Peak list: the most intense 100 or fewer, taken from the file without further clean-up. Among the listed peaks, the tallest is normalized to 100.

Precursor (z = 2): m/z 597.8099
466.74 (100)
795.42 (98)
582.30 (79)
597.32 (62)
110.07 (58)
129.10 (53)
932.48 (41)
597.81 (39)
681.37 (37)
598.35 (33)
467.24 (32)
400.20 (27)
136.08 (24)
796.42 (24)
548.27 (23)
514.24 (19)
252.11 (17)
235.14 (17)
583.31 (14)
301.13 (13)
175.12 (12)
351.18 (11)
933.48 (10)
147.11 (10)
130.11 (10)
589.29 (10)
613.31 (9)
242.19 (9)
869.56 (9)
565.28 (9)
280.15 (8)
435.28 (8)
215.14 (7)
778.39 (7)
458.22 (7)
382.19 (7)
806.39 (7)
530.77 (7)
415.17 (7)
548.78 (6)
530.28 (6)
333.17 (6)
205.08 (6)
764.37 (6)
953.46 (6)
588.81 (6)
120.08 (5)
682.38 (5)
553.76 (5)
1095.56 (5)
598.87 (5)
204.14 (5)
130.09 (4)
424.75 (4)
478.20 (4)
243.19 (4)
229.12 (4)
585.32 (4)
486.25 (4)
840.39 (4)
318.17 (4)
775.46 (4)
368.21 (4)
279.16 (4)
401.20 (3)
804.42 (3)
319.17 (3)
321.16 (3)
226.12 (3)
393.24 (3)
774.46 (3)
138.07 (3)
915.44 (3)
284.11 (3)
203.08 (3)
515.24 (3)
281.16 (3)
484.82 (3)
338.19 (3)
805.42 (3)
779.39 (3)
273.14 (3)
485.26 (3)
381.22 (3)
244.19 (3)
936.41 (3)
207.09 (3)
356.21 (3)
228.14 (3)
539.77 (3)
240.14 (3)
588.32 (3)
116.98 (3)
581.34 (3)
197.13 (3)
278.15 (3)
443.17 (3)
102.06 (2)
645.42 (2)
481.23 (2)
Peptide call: VYHNVPFYR
Estimated probability: 0.99
Modified residues: none
Calculated mass: 1193.5982 Da
Precursor mass error: +5.9 ppm
Bonds covered: 7 of 8
Protein match: Coenzyme F390 synthetase II (MMP0715, Q6LZB4)
Order taken from the database: P6-F7
Labelled peaks:
y1 175.12
y2 338.19
y4 582.30
y5 681.37
y6 795.42
y7 932.48
y7^2+ 466.74
y8^2+ 548.27
b3 400.20
b4 514.24
b5 613.31
y2-NH3 321.16
y3-H2O 467.24
y4-NH3 565.28
y6-NH3 778.39
y7-NH3^2+ 458.22
b3-H2O 382.19
a2 235.14
precursor-NH3^2+ 589.29
internal-VP 197.13
internal-HN 252.11
internal-YH-CO 273.14
internal-YH 301.13
internal-HNV 351.18
internal-YHN 415.17
imm H 110.07
imm F 120.08
imm Y 136.08
b3 M+1 401.20
b4 M+1 515.24
y8^2+ M+1 548.78
y4 M+1 583.31
y6-NH3 M+1 779.39
y6 M+1 796.42
y7 M+1 933.48

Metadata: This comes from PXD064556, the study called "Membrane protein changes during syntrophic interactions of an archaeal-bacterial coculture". The study's record names Nitratidesulfovibrio vulgaris str. Hildenborough and Methanococcus maripaludis S2. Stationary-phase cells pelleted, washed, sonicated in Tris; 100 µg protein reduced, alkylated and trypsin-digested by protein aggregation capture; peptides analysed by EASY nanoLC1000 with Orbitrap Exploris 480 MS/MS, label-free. Conditions of this sample: treatment: monoculture; material: whole cells; medium: CCMA medium, anaerobic, 37 °C; time: stationary phase. Digestion of the proteins employed trypsin. Instrument: Orbitrap Exploris 480, HCD.